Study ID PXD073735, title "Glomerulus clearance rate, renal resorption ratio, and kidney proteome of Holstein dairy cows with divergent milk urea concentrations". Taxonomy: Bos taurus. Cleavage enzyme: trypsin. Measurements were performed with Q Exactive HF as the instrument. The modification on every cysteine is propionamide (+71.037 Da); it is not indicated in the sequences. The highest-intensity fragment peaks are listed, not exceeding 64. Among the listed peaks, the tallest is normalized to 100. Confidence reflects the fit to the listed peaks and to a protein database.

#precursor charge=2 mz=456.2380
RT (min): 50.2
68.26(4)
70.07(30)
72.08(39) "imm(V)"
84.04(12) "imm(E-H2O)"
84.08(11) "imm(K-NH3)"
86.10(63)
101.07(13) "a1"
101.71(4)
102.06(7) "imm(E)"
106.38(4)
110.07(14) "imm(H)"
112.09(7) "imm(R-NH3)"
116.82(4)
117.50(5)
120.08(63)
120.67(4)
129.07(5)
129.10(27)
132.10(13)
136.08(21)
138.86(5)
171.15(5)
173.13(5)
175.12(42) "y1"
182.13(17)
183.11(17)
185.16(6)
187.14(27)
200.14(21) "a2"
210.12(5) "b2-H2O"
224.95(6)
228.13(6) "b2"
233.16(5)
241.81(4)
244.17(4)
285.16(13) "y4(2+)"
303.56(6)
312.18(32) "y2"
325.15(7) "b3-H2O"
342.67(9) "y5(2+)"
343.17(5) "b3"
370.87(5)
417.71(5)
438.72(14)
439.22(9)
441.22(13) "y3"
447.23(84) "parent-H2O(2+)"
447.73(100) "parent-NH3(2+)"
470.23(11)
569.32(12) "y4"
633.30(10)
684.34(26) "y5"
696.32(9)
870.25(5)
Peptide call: QVDKEHR
Certainty: 0.95
Mods: none
Formula: C37H62N14O13
Monoisotopic mass: 910.4621 Da
Precursor error: -0.7 ppm
Backbone bonds with an ion: 5 of 6
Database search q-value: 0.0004
Species: Bos taurus
Residues the ladder does not order: Q1-V2